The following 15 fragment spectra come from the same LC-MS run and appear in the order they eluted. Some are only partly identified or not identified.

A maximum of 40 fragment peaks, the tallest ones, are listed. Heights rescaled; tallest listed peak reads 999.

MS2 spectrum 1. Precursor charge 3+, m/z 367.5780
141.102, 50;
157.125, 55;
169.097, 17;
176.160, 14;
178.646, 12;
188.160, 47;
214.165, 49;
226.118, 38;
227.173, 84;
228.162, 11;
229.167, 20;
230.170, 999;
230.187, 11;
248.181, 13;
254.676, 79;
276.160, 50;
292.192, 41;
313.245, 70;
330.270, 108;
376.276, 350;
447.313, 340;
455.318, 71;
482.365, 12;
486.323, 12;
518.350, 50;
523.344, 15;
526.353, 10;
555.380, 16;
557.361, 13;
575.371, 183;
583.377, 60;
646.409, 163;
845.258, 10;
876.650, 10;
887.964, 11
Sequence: K[TMT6plex]PAGAAK[TMT6plex]
Probability: 0.80
Fragment annotation:
376.28 → y(1) +K[TMT6plex]
447.31 → y(2) +A
518.35 → y(3) +A
575.37 → y(4) +G
646.41 → y(5) +A
455.32 → b(2) +K[TMT6plex]P
228.16 → b(2)^2
526.35 → b(3) +A
583.38 → b(4) +G
292.19 → b(4)^2
557.36 → y(4)-H2O
254.68 → b(3)-H2O^2
330.27 → a(1)
555.38 → a(4)
141.10 → internal PA-CO
169.10 → internal PA
226.12 → internal PAG
230.17 → whole tag

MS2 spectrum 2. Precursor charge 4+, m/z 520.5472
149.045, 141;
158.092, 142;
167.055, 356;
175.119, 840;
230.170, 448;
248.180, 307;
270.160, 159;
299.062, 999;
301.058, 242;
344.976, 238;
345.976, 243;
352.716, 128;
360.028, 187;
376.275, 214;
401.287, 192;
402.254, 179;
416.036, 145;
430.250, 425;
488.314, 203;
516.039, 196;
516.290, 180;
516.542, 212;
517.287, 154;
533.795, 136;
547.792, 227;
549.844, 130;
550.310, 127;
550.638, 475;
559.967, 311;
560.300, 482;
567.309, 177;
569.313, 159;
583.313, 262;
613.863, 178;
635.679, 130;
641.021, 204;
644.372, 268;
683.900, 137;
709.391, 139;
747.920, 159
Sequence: [TMT6plex]-AEHERELALRNELIR as its M+1 isotope
Probability: 0.99
Modifications: a TMT 6/10/11-plex tag on the N-terminus; Bonds covered: 8 of 14; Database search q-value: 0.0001; Protein: Spectrin beta chain, non-erythrocytic 1 (SPTBN1, Q01082); Protein's organism: Homo sapiens; Order not fixed by the main ion series: A1-E2, E4-R5, E6-L7, L9-R10, N11-E12
Fragment annotation:
175.12 → y(1) +R
401.29 → y(3) +LI
644.37 → y(5) +NE
613.86 → y(10)^2
550.31 → y(13)^3 +HER
430.25 → b(2) +[TMT6plex]-AE
567.31 → b(3) +H
547.79 → b(7)^2
583.31 → b(8)^2 +A
559.97 → b(12)^3
158.09 → y(1)-NH3
747.92 → y(12)-NH3^2
709.39 → b(10)-NH3^2
402.25 → a(2)
516.04 → precursor-NH3^4
230.17 → whole tag
516.29 → precursor-NH3^4+i
516.54 → precursor-NH3^4+2i
560.30 → b(12)^3+i

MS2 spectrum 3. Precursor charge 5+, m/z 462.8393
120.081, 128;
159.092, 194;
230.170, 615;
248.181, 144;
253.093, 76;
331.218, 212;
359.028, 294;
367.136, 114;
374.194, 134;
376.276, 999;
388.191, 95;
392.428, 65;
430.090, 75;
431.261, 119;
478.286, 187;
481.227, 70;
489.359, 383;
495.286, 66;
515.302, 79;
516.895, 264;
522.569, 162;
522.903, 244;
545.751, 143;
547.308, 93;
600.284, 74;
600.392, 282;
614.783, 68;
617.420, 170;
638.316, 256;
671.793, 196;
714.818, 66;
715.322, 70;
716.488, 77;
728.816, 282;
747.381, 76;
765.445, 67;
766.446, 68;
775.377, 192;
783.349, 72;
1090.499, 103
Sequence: [TMT6plex]-TFC[Carbamidomethyl]HWEHDNHVQLK[TMT6plex] as its M+1 isotope
Probability: 0.99
Modifications: a TMT 6/10/11-plex tag on the N-terminus, carbamidomethylation on C3 and a TMT 6/10/11-plex tag on K14; Bonds covered: 12 of 13; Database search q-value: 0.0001; Protein: Neuropilin-1 (NRP1, O14786); Protein's organism: Homo sapiens; Order not fixed by the main ion series: H7-D8
Fragment annotation:
376.28 → y(1) +K[TMT6plex]
489.36 → y(2) +L
617.42 → y(3) +Q
716.49 → y(4) +V
331.22 → b(1) +[TMT6plex]-T
478.29 → b(2) +F
638.32 → b(3) +C[Carbamidomethyl]
775.38 → b(4) +H
388.19 → b(4)^2
481.23 → b(5)^2 +W
1090.50 → b(6) +E
545.75 → b(6)^2
671.79 → b(8)^2 +HD
728.82 → b(9)^2 +N
600.39 → y(3)-NH3
747.38 → a(4)
253.09 → internal HD
367.14 → internal HDN
120.08 → immonium F
159.09 → immonium W
230.17 → whole tag

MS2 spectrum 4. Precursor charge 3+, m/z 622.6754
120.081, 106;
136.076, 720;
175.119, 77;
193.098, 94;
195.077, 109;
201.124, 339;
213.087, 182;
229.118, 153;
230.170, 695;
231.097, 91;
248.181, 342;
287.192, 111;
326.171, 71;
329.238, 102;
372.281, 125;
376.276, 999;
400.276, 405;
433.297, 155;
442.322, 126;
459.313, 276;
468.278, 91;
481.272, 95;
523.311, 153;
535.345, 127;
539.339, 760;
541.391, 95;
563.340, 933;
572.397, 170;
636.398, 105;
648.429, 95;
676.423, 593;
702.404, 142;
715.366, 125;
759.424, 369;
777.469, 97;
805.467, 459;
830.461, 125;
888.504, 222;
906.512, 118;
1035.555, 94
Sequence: [TMT6plex]-GLYLETEAGYYK[TMT6plex] as its M+1 isotope
Probability: 0.99
Modifications: a TMT 6/10/11-plex tag on the N-terminus and a TMT 6/10/11-plex tag on K12; Bonds covered: 11 of 11; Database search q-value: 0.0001; Protein: von Willebrand factor (VWF, P04275); Protein's organism: Homo sapiens; Order not fixed by the main ion series: none
Fragment annotation:
376.28 → y(1) +K[TMT6plex]
539.34 → y(2) +Y
702.40 → y(3) +Y
759.42 → y(4) +G
830.46 → y(5) +A
287.19 → b(1) +[TMT6plex]-G
400.28 → b(2) +L
563.34 → b(3) +Y
676.42 → b(4) +L
805.47 → b(5) +E
906.51 → b(6) +T
1035.56 → b(7) +E
888.50 → b(6)-H2O
372.28 → a(2)
535.35 → a(3)
648.43 → a(4)
777.47 → a(5)
213.09 → internal ET-H2O
231.10 → internal ET
136.08 → immonium Y
230.17 → whole tag

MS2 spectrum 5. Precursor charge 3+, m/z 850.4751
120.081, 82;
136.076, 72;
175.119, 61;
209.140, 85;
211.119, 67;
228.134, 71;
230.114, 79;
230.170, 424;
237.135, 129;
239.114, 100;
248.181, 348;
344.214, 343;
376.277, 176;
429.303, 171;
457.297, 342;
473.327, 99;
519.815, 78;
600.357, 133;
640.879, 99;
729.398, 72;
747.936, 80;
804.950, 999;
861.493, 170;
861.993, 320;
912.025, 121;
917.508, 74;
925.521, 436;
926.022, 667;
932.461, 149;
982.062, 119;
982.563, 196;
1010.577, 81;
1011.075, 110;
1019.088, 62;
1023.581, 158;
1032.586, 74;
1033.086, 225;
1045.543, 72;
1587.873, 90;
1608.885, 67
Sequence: [TMT6plex]-NLPTINRLEVGGDIQLTHVQT as its M+2 isotope
Probability: 0.90
Modifications: a TMT 6/10/11-plex tag on the N-terminus; Bonds covered: 9 of 20; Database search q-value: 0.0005; Protein: Galectin-9 (LGALS9, O00182); Protein's organism: Homo sapiens; Order not fixed by the main ion series: P3-R7, L8-E9, V10-D13, H18-T21
Fragment annotation:
344.21 → b(1) +[TMT6plex]-N
457.30 → b(2) +L
519.82 → b(7)^2
640.88 → b(9)^2 +LE
1608.89 → b(13)
804.95 → b(13)^2
861.49 → b(14)^2 +I
925.52 → b(15)^2 +Q
982.06 → b(16)^2 +L
1032.59 → b(17)^2 +T
230.11 → y(2)-H2O
1023.58 → b(17)-H2O^2
429.30 → a(2)
209.14 → internal HV-CO
211.12 → internal TH-CO
228.13 → internal IN
237.14 → internal HV
239.11 → internal TH
230.17 → whole tag
861.99 → b(14)^2+i
926.02 → b(15)^2+i
982.56 → b(16)^2+i
1033.09 → b(17)^2+i

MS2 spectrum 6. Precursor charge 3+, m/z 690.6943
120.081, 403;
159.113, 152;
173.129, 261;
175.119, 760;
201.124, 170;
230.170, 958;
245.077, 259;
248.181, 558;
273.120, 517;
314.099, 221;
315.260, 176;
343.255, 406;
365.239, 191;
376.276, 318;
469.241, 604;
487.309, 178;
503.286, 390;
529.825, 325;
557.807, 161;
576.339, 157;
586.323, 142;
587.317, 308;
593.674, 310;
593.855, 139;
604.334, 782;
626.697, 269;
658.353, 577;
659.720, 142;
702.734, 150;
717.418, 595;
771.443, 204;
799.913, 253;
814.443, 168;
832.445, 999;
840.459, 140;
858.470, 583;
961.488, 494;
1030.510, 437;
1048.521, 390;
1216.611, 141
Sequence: [TMT6plex]-LC[Carbamidomethyl]TLDESVSLATM[Oxidation]IDR as its M+1 isotope
Probability: 0.90
Modifications: a TMT 6/10/11-plex tag on the N-terminus, carbamidomethylation on C2 and oxidation on M13; Bonds covered: 8 of 15; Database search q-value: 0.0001; Protein: NIF3-like protein 1 (NIF3L1, Q9GZT8); Protein's organism: Homo sapiens; Order not fixed by the main ion series: V8-D15
Fragment annotation:
175.12 → y(1) +R
343.26 → b(1) +[TMT6plex]-L
503.29 → b(2) +C[Carbamidomethyl]
604.33 → b(3) +T
717.42 → b(4) +L
832.45 → b(5) +D
961.49 → b(6) +E
1048.52 → b(7) +S
273.12 → y(2)-NH3
587.32 → y(5)-CH4SO
658.35 → y(6)-CH4SO
858.47 → y(8)-CH4SO
586.32 → b(3)-H2O
1030.51 → b(7)-H2O
1216.61 → b(9)-H2O
315.26 → a(1)
576.34 → a(3)
173.13 → internal SL-CO
201.12 → internal SL
245.08 → internal DE
230.17 → whole tag

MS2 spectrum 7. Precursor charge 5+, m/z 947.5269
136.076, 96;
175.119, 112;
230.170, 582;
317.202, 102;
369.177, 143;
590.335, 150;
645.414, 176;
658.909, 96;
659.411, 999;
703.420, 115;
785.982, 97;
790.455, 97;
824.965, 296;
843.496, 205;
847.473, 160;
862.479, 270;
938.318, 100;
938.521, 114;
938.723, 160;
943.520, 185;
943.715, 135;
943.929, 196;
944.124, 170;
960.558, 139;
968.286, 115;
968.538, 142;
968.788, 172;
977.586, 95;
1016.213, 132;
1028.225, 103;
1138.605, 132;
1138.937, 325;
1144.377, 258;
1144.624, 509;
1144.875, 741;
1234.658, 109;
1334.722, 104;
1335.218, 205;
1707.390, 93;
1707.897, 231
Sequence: [TMT6plex]-STATISGLK[TMT6plex]PGVDYTITVYAVTGRGDSPASSK[TMT6plex]PISINYR as its M+3 isotope
Probability: 0.90
Modifications: a TMT 6/10/11-plex tag on the N-terminus, a TMT 6/10/11-plex tag on K9 and a TMT 6/10/11-plex tag on K32; Bonds covered: 14 of 38; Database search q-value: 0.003; Protein: Fibronectin (FN1, P02751); Protein's organism: Homo sapiens; Order not fixed by the main ion series: T2-T4, P10-V12, Y14-I16, T17-V18, Y19-D26, S27-K32, P33-Y38
Fragment annotation:
175.12 → y(1) +R
862.48 → y(7)
824.97 → y(13)^2
1234.66 → y(21)^2
1334.72 → y(23)^2 +TV
1707.39 → y(30)^2
1138.61 → y(30)^3
317.20 → b(1) +[TMT6plex]-S
590.34 → b(4) +TAT
703.42 → b(5) +I
790.46 → b(6) +S
847.47 → b(7) +G
960.56 → b(8) +L
659.41 → b(9)^2 +K[TMT6plex]
785.98 → b(12)^2 +PGV
843.50 → b(13)^2 +D
1028.23 → b(26)^3
1144.62 → y(20)-NH3^2
943.52 → precursor-NH3^5
369.18 → internal PGVD
136.08 → immonium Y
230.17 → whole tag
943.72 → precursor-NH3^5+i
1138.94 → y(30)^3+i
1335.22 → y(23)^2+i
1707.90 → y(30)^2+i

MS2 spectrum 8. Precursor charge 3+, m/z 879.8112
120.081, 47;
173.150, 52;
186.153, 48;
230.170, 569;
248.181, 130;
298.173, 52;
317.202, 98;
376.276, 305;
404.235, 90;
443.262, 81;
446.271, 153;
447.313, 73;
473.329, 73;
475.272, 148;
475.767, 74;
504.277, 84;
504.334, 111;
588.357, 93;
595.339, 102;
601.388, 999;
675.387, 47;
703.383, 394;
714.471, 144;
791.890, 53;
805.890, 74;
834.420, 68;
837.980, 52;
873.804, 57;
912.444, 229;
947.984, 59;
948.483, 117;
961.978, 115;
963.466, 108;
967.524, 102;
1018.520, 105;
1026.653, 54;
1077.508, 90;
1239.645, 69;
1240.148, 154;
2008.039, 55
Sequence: [TMT6plex]-SSALDMENFRTEVNVLPGAK[TMT6plex] as its M+1 isotope
Probability: 0.99
Modifications: a TMT 6/10/11-plex tag on the N-terminus and a TMT 6/10/11-plex tag on K20; Bonds covered: 15 of 19; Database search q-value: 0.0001; Protein: Inter-alpha-trypsin inhibitor heavy chain H2 (ITIH2, P19823); Protein's organism: Homo sapiens; Order not fixed by the main ion series: F9-E12, V13-N14
Fragment annotation:
376.28 → y(1) +K[TMT6plex]
447.31 → y(2) +A
504.33 → y(3) +G
601.39 → y(4) +P
714.47 → y(5) +L
1026.65 → y(8) +VNV
967.52 → y(15)^2
317.20 → b(1) +[TMT6plex]-S
404.24 → b(2) +S
475.27 → b(3) +A
588.36 → b(4) +L
703.38 → b(5) +D
834.42 → b(6) +M
963.47 → b(7) +E
1077.51 → b(8) +N
805.89 → b(12)^2
912.44 → b(14)^2 +VN
961.98 → b(15)^2 +V
1018.52 → b(16)^2 +L
675.39 → a(5)
873.80 → precursor-NH3^3
120.08 → immonium F
230.17 → whole tag

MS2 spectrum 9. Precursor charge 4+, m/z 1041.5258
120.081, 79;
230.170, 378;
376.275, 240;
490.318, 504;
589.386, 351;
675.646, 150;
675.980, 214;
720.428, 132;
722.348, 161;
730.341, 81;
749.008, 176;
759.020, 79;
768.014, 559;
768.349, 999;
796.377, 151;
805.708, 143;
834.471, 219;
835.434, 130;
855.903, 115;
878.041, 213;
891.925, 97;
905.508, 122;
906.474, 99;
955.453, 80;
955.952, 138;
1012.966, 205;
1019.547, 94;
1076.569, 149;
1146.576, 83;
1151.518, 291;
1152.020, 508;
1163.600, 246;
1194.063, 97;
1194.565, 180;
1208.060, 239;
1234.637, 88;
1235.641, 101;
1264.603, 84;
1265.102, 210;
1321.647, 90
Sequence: [TMT6plex]-C[Carbamidomethyl]QFGLAQEC[Carbamidomethyl]LHHAQDYGGLLLLATASGNANMVNK[TMT6plex] as its M+3 isotope
Probability: 0.99
Modifications: a TMT 6/10/11-plex tag on the N-terminus, carbamidomethylation on C1, carbamidomethylation on C9 and a TMT 6/10/11-plex tag on K34; Bonds covered: 20 of 33; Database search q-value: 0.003; Protein: Coatomer subunit beta' (COPB2, P35606); Protein's organism: Homo sapiens; Order not fixed by the main ion series: C1-G4, Q7-H12, A13-Q14, Y16-G17, L21-T24
Fragment annotation:
376.28 → y(1) +K[TMT6plex]
490.32 → y(2) +N
589.39 → y(3) +V
720.43 → y(4) +M
834.47 → y(5) +N
905.51 → y(6) +A
1019.55 → y(7) +N
1076.57 → y(8) +G
1163.60 → y(9) +S
1234.64 → y(10) +A
722.35 → b(4)
835.43 → b(5) +L
906.47 → b(6) +A
855.90 → b(12)^2
955.45 → b(14)^2 +AQ
1012.97 → b(15)^2 +D
675.65 → b(15)^3
749.01 → b(17)^3 +YG
1151.52 → b(18)^2 +G
768.01 → b(18)^3
1208.06 → b(19)^2 +L
805.71 → b(19)^3
1264.60 → b(20)^2 +L
1146.58 → y(9)-NH3
120.08 → immonium F
230.17 → whole tag
675.98 → b(15)^3+i
768.35 → b(18)^3+i
955.95 → b(14)^2+i
1152.02 → b(18)^2+i
1235.64 → y(10)+i
1265.10 → b(20)^2+i

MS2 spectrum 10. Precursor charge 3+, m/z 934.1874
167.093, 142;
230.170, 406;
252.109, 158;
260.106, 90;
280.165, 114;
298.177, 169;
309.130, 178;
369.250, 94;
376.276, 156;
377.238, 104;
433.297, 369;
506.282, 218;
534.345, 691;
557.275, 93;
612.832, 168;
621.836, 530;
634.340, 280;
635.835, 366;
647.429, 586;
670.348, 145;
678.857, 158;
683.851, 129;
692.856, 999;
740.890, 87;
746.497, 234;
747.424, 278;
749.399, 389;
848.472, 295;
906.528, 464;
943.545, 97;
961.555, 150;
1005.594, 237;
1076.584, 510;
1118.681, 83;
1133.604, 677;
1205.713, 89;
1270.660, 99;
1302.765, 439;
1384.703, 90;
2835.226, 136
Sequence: [TMT6plex]-FEQLTLDGHNLPSLVC[Carbamidomethyl]VITGK[TMT6plex] as its M+1 isotope
Probability: 0.99
Modifications: a TMT 6/10/11-plex tag on the N-terminus, carbamidomethylation on C16 and a TMT 6/10/11-plex tag on K21; Bonds covered: 20 of 20; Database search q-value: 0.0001; Protein: Chitobiosyldiphosphodolichol beta-mannosyltransferase (ALG1, Q9BT22); Protein's organism: Homo sapiens; Order not fixed by the main ion series: none
Fragment annotation:
376.28 → y(1) +K[TMT6plex]
433.30 → y(2) +G
534.35 → y(3) +T
647.43 → y(4) +I
746.50 → y(5) +V
906.53 → y(6) +C[Carbamidomethyl]
1005.59 → y(7) +V
1118.68 → y(8) +L
1205.71 → y(9) +S
1302.77 → y(10) +P
377.24 → b(1) +[TMT6plex]-F
506.28 → b(2) +E
634.34 → b(3) +Q
747.42 → b(4) +L
848.47 → b(5) +T
961.56 → b(6) +L
1076.58 → b(7) +D
1133.60 → b(8) +G
1270.66 → b(9) +H
635.84 → b(9)^2
1384.70 → b(10) +N
692.86 → b(10)^2
749.40 → b(11)^2 +L
943.55 → b(6)-H2O
683.85 → b(10)-H2O^2
740.89 → b(11)-NH3^2
252.11 → internal HN
260.11 → internal VC[Carbamidomethyl]
280.17 → internal LPS-H2O
298.18 → internal LPS
309.13 → internal GHN
557.28 → internal PSLVC[Carbamidomethyl]
230.17 → whole tag

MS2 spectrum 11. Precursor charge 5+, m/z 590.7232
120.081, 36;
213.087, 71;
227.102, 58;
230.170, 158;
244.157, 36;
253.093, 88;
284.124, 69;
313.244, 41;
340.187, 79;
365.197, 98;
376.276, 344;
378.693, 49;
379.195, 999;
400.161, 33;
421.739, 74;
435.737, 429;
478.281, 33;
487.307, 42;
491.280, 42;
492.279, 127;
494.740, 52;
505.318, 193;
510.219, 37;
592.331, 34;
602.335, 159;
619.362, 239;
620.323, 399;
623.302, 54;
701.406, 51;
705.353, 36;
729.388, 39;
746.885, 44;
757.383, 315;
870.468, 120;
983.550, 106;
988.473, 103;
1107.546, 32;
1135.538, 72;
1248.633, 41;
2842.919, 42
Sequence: [TMT6plex]-NFEHLIPDAPELIHDFLVNEK[TMT6plex] as its M+1 isotope
Probability: 0.90
Modifications: a TMT 6/10/11-plex tag on the N-terminus and a TMT 6/10/11-plex tag on K21; Bonds covered: 9 of 20; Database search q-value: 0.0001; Protein: Coatomer subunit beta (COPB1, P53618); Protein's organism: Homo sapiens; Order not fixed by the main ion series: N1-F2, P7-E11, L12-V18
Fragment annotation:
376.28 → y(1) +K[TMT6plex]
505.32 → y(2) +E
619.36 → y(3) +N
491.28 → b(2) +[TMT6plex]-NF
620.32 → b(3) +E
757.38 → b(4) +H
379.20 → b(4)^2
870.47 → b(5) +L
435.74 → b(5)^2
983.55 → b(6) +I
492.28 → b(6)^2
746.89 → b(11)^2
487.31 → y(2)-H2O
244.16 → y(2)-H2O^2
602.34 → y(3)-NH3
701.41 → y(4)-NH3
592.33 → a(3)
729.39 → a(4)
213.09 → internal PD
227.10 → internal PE
253.09 → internal HD
284.12 → internal PDA
340.19 → internal PEL
400.16 → internal HDF
510.22 → internal PDAPE
623.30 → internal PDAPEL
705.35 → internal PELIHD
120.08 → immonium F
230.17 → whole tag

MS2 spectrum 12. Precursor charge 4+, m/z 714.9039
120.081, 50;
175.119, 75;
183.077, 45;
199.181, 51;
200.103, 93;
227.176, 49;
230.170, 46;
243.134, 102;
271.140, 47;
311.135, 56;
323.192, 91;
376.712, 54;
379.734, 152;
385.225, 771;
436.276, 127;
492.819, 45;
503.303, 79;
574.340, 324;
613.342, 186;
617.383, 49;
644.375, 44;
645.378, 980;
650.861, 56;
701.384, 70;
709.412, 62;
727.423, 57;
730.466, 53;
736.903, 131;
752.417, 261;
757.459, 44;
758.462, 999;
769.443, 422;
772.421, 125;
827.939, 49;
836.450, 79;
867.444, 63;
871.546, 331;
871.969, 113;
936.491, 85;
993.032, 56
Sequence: [TMT6plex]-ATTAALLLEAQAATGFLVDPVRNQR as its M+1 isotope
Probability: 0.99
Modifications: a TMT 6/10/11-plex tag on the N-terminus; Bonds covered: 14 of 24; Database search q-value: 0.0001; Protein: Plectin (PLEC, Q15149); Protein's organism: Homo sapiens; Order not fixed by the main ion series: A1-T3, G15-D19, P20-Q24
Fragment annotation:
175.12 → y(1) +R
769.44 → y(6)
385.23 → y(6)^2
650.86 → y(11)^2
701.38 → y(12)^2 +T
736.90 → y(13)^2 +A
772.42 → y(14)^2 +A
836.45 → y(15)^2 +Q
871.97 → y(16)^2 +A
936.49 → y(17)^2 +E
993.03 → y(18)^2 +L
503.30 → b(3) +[TMT6plex]-ATT
574.34 → b(4) +A
645.38 → b(5) +A
758.46 → b(6) +L
871.55 → b(7) +L
752.42 → y(6)-NH3
376.71 → y(6)-NH3^2
867.44 → y(7)-NH3
613.34 → y(10)-H2O^2
827.94 → y(15)-NH3^2
617.38 → a(5)
730.47 → a(6)
199.18 → internal LL-CO
200.10 → internal AQ
227.18 → internal LL
243.13 → internal LE
271.14 → internal AQA
120.08 → immonium F
230.17 → whole tag

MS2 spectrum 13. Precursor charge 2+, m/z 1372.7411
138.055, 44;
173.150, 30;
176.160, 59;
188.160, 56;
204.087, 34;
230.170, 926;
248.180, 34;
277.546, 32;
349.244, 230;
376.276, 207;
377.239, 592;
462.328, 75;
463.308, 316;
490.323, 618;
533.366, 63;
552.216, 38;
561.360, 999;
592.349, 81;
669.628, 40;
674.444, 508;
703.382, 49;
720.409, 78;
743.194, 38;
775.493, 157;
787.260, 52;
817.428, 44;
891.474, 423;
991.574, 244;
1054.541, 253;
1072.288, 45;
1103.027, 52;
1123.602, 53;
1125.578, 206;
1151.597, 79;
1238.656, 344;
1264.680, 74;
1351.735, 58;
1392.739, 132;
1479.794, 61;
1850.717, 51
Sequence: [TMT6plex]-FLAITTDC[Carbamidomethyl]LQLLAYGNQESK[TMT6plex] as its M+1 isotope
Probability: 0.50
Runners-up: [TMT6plex]-FLAITTDC[Carbamidomethyl]LQILAYGNQESK[TMT6plex] as its M+1 isotope, 0.50
Fragment annotation (top candidate):
376.28 → y(1) +K[TMT6plex]
463.31 → y(2) +S
592.35 → y(3) +E
720.41 → y(4) +Q
891.47 → y(6) +GN
1054.54 → y(7) +Y
1125.58 → y(8) +A
1238.66 → y(9) +L
1351.74 → y(10) +L
1479.79 → y(11) +Q
377.24 → b(1) +[TMT6plex]-F
490.32 → b(2) +L
561.36 → b(3) +A
674.44 → b(4) +I
775.49 → b(5) +T
991.57 → b(7) +TD
1151.60 → b(8) +C[Carbamidomethyl]
1264.68 → b(9) +L
1392.74 → b(10) +Q
703.38 → y(4)-NH3
817.43 → y(5)-NH3
349.24 → a(1)
462.33 → a(2)
533.37 → a(3)
1123.60 → a(8)
230.17 → whole tag

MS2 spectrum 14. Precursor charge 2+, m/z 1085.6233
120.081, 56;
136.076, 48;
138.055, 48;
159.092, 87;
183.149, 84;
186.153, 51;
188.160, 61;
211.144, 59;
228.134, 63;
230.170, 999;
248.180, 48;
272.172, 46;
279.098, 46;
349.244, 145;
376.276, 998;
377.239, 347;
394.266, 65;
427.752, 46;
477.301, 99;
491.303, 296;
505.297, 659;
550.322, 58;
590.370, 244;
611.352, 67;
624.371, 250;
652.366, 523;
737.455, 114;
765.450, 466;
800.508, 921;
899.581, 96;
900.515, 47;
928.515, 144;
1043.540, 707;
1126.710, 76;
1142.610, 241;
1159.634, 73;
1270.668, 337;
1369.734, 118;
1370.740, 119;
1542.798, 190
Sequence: [TMT6plex]-FQFLYDVQVPIVDK[TMT6plex] as its M+1 isotope
Probability: 0.99
Modifications: a TMT 6/10/11-plex tag on the N-terminus and a TMT 6/10/11-plex tag on K14; Bonds covered: 12 of 13; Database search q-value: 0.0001; Protein: Monofunctional C1-tetrahydrofolate synthase, mitochondrial (MTHFD1L, Q6UB35); Protein's organism: Homo sapiens; Order not fixed by the main ion series: P10-I11
Fragment annotation:
376.28 → y(1) +K[TMT6plex]
491.30 → y(2) +D
590.37 → y(3) +V
800.51 → y(5) +PI
899.58 → y(6) +V
1126.71 → y(8) +VQ
377.24 → b(1) +[TMT6plex]-F
505.30 → b(2) +Q
652.37 → b(3) +F
765.45 → b(4) +L
928.52 → b(5) +Y
1043.54 → b(6) +D
1142.61 → b(7) +V
1270.67 → b(8) +Q
1369.73 → b(9) +V
349.24 → a(1)
477.30 → a(2)
624.37 → a(3)
737.46 → a(4)
900.52 → a(5)
183.15 → internal PI-CO
211.14 → internal PI
228.13 → internal VQ
279.10 → internal YD
120.08 → immonium F
136.08 → immonium Y
230.17 → whole tag
1370.74 → b(9)+i

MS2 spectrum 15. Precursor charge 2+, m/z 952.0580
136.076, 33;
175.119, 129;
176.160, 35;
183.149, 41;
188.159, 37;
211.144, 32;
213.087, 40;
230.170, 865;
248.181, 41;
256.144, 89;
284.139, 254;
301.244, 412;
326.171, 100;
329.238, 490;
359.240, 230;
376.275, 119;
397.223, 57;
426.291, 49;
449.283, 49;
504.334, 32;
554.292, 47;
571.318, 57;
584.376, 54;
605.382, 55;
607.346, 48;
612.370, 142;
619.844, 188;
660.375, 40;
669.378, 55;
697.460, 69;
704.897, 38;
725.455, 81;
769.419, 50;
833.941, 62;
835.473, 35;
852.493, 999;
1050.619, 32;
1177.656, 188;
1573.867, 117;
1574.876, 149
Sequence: [TMT6plex]-VPWIPLDPLAPDLAR as its M+1 isotope
Probability: 0.99
Modifications: a TMT 6/10/11-plex tag on the N-terminus; Bonds covered: 8 of 14; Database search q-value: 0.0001; Protein: Bifunctional peptidase and (3S)-lysyl hydroxylase JMJD7 (JMJD7, P0C870); Protein's organism: Homo sapiens; Order not fixed by the main ion series: P5-D7, P8-A10, P11-D12, L13-A14
Fragment annotation:
175.12 → y(1) +R
359.24 → y(3) +LA
571.32 → y(5) +PD
852.49 → y(8) +PLA
1177.66 → y(11) +PLD
1573.87 → y(14) +PWI
329.24 → b(1) +[TMT6plex]-V
426.29 → b(2) +P
612.37 → b(3) +W
725.46 → b(4) +I
1050.62 → b(7) +PLD
554.29 → y(5)-NH3
835.47 → y(8)-NH3
301.24 → a(1)
584.38 → a(3)
697.46 → a(4)
183.15 → internal IP-CO
211.14 → internal IP
213.09 → internal DP
256.14 → internal PW-CO
284.14 → internal PW
326.17 → internal PLD
397.22 → internal PWI
607.35 → internal PLDPLA
230.17 → whole tag
1574.88 → y(14)+i

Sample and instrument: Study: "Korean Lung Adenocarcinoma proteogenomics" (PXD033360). The sample was prepared from Homo sapiens. Recorded for this sample: material: lung tissue; clinical group: never-smoker lung adenocarcinoma without EGFR or ALK alteration; extract: tryptic peptides, high-pH reversed-phase fraction, global proteome; fraction: 21. The peptides come from proteins digested with trypsin. Recorded with HCD fragmentation (instrument: Q Exactive).